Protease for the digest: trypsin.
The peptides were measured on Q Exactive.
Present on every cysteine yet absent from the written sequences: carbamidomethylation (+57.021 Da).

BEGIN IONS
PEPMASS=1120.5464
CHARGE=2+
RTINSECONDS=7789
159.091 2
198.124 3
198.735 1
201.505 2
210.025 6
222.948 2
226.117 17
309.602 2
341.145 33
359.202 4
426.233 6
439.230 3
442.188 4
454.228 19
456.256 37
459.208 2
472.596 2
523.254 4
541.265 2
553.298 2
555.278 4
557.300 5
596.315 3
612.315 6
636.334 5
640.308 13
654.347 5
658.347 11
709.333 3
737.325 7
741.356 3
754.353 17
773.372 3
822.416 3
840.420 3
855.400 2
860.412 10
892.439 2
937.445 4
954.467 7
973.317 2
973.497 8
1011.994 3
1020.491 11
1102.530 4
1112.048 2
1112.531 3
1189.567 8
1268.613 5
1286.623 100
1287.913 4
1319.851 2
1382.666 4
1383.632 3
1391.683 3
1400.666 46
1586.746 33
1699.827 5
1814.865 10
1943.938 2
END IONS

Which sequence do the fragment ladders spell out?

Precursor at m/z 1120.5464 and 2+, hence neutral mass 2239.078 Da.

We read the y series from the C-terminus, starting from water plus a proton (19.018):
y ion 359.202: +340.184 = a gap that this step does not resolve
y ion 456.256: +97.054 = P
y ion 557.300: +101.044 = T
y ion 658.347: +101.047 = T
y ion 773.372: +115.025 = D
y ion 860.412: +87.040 = S
y ion 973.497: +113.085 = L/I
y ion 1102.530: +129.033 = E
y ion 1189.567: +87.037 = S
y ion 1286.623: +97.056 = P
y ion 1400.666: +114.043 = N
y ion 1586.746: +186.080 = W
y ion 1699.827: +113.081 = L/I
y ion 1814.865: +115.038 = D
Between the last y ion and the whole peptide (MH+): 425.22 = a gap that this step does not resolve

The b ladder begins at 1.007 (a proton) and is read from the N-terminus:
b ion 426.233: +425.226 = a gap that this step does not resolve
b ion 541.265: +115.032 = D
b ion 654.347: +113.082 = L/I
b ion 840.420: +186.073 = W
b ion 954.467: +114.047 = N

Partial sequence: <gap 425.226>DLWNPSELSDTTP<gap 340.184>. Any L could be I.

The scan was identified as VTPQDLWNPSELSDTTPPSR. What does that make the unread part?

VTPQ accounts for the 425.226 gap (calc. 425.227).
PSR accounts for the 340.184 gap (calc. 340.186).
Peptide mass: 2239.076 Da (calculated).

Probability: 0.99
Interpreted peaks: immonium W = 159.091, internal PQ-28 = 198.124, internal PQ = 226.117, internal PQD = 341.145, y3 = 359.202, b4 = 426.233, y4-17 = 439.230, internal PQDL = 454.228, y4 = 456.256, b5-18 = 523.254, b5 = 541.265, y5 = 557.300, b6-18 = 636.334, internal PQDLW = 640.308, b6 = 654.347, y6 = 658.347, internal PQDLWN = 754.353, y7 = 773.372, b7-18 = 822.416, b7 = 840.420, y8 = 860.412, b8-17 = 937.445, b8 = 954.467, y9 = 973.497, y18^2 = 1020.491, y10 = 1102.530, prec-17^2 = 1112.048, y11 = 1189.567, y12-18 = 1268.613, y12 = 1286.623, y13-18 = 1382.666, y13-17 = 1383.632, y13 = 1400.666, y14 = 1586.746, y15 = 1699.827, y16 = 1814.865